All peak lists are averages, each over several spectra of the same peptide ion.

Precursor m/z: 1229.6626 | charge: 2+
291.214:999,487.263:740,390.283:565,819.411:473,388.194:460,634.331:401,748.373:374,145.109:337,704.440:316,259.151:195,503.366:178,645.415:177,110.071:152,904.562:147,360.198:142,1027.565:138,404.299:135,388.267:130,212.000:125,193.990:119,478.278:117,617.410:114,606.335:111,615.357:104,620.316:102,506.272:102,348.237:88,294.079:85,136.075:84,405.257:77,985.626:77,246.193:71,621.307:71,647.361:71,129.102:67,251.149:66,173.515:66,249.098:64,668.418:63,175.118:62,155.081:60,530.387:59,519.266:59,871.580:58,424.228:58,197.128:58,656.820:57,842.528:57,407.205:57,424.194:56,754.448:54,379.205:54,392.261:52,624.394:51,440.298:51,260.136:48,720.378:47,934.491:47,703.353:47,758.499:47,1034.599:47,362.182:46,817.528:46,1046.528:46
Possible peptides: {"(+144.10)-NEVFNALNEHLESISNIVK(+144.10)": "99%"}
Modified residues: an iTRAQ 4-plex tag on the N-terminus and an iTRAQ 4-plex tag on K19
Calculated mass: 2457.3107 Da
Explained intensity: 65%
Peak annotations:
291.214:999 <y1>,487.263:740 <b3>,390.283:565 <y2>,819.411:473 <b6>,388.194:460 <b2>,634.331:401 <b4>,748.373:374 <b5>,145.109:337 <whole tag>,704.440:316 <y5>,259.151:195 <b1>,503.366:178 <y3>,645.415:177 <none>,110.071:152 <H immonium>,904.562:147 <y7>,360.198:142 <a2>,1027.565:138 <none>,404.299:135 <none>,388.267:130 <none>,212.000:125 <none>,193.990:119 <none>,478.278:117 <none>,617.410:114 <y4>,606.335:111 <a4>,615.357:104 <none>,620.316:102 <none>,506.272:102 <none>,348.237:88 <none>,294.079:85 <none>,136.075:84 <none>,405.257:77 <none>,985.626:77 <none>,246.193:71 <none>,621.307:71 <none>,647.361:71 <none>,129.102:67 <none>,251.149:66 <int HL>,173.515:66 <none>,249.098:64 <none>,668.418:63 <none>,175.118:62 <none>,155.081:60 <none>,530.387:59 <none>,519.266:59 <none>,871.580:58 <none>,424.228:58 <none>,197.128:58 <none>,656.820:57 <b10++>,842.528:57 <none>,407.205:57 <none>,424.194:56 <none>,754.448:54 <none>,379.205:54 <none>,392.261:52 <none>,624.394:51 <none>,440.298:51 <none>,260.136:48 <none>,720.378:47 <a5>,934.491:47 <none>,703.353:47 <none>,758.499:47 <none>,1034.599:47 <none>,362.182:46 <none>,817.528:46 <y6>,1046.528:46 <b8>

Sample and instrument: Source organism: Plasmodium falciparum. Fragmentation was done with HCD.